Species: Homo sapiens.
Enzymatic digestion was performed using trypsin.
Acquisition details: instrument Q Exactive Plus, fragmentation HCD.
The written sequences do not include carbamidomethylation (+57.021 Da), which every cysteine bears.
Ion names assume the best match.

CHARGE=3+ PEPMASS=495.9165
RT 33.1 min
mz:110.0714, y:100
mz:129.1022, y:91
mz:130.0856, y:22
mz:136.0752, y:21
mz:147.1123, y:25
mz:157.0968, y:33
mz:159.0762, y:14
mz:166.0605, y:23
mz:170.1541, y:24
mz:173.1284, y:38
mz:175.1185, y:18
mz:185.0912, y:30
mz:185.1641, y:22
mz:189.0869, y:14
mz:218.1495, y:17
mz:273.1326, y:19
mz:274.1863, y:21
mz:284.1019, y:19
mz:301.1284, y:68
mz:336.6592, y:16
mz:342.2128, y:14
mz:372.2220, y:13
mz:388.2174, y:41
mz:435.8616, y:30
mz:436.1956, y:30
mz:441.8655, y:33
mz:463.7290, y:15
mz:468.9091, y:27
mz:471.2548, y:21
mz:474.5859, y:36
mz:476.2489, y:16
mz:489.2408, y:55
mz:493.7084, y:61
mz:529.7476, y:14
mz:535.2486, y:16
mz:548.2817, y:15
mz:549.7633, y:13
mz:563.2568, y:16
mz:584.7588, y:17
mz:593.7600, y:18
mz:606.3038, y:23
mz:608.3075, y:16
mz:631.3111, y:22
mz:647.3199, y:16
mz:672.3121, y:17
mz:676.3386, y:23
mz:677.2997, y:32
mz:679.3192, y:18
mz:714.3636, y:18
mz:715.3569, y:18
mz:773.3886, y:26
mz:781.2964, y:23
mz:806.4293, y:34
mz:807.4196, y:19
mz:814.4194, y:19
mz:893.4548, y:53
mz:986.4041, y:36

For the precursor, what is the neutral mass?
In daltons, 1484.728, from (m/z − 1.00728) × 3.

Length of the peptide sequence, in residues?
Residues: 14.

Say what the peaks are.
{"147.1123": "y1", "388.2174": "y4", "535.2486": "y5", "672.3121": "y6", "336.6592": "y6(2+)", "529.7476": "y10(2+)", "679.3192": "y13(2+)", "715.3569": "b7", "814.4194": "b8", "476.2489": "b9(2+)", "549.7633": "b10(2+)", "129.1022": "y1-H2O", "130.0856": "y1-NH3", "471.2548": "y5-CH4SO", "608.3075": "y6-CH4SO", "647.3199": "y13-CH4SO(2+)", "110.0714": "imm(H)"}

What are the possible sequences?
KGEITGEVHM[Oxidation]PSGK
Confidence in the match: secure, 99%

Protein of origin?
Filamin-B (FLNB, O75369), residues 1757 to 1770.

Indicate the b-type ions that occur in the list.
b7, b8, b9 and b10.

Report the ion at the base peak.
The ion observed at m/z 110.0714 is imm(H). It represents the immonium ion of histidine.

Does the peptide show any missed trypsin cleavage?
Missed after K1; count 1.